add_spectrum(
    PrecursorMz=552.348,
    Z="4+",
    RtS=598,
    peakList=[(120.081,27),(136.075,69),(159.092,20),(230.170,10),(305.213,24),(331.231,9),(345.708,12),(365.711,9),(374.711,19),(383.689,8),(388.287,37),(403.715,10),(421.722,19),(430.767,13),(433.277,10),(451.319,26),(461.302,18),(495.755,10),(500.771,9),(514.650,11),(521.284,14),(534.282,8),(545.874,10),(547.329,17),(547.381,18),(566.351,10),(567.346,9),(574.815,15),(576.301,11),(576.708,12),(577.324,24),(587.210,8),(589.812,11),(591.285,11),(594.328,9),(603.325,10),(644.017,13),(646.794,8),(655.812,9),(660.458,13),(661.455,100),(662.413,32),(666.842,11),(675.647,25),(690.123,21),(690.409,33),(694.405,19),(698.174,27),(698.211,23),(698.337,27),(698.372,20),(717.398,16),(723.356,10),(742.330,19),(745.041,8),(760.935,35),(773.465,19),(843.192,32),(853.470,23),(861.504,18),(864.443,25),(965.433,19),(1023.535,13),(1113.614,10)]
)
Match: [TMTpro]-QSGLYFIK[TMTpro]PLK[TMTpro]
Confidence: confident
PTMs: a TMTpro tag on the N-terminus, a TMTpro tag on K8 and a TMTpro tag on K11
Elemental formula: C87[13C]21H175N17[15N]6O24
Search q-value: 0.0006
Protein match: Fibrinogen gamma chain (FGG, P02679)
Organism: Homo sapiens
Stretches of unproven order: Q1-G3, F6-I7, P9-L10
Marked peaks:
imm F 120.081
imm Y 136.075
cleaved tag 305.213
y3(2+) 331.231
y1 451.319
y4(2+) 547.381
b3 577.324
y3 661.455
a4 662.413
b4 690.409
b8(2+) 773.465
b5 853.470
b7 1113.614

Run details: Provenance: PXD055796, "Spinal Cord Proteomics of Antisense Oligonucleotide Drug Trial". Sample species: Homo sapiens. Sample details: run type: fraction series; material: spinal cord tissue; extract: high-pH reversed-phase peptide fraction; fraction: 55. Digestion enzyme: trypsin. Which instrument and fragmentation? Orbitrap Astral and HCD.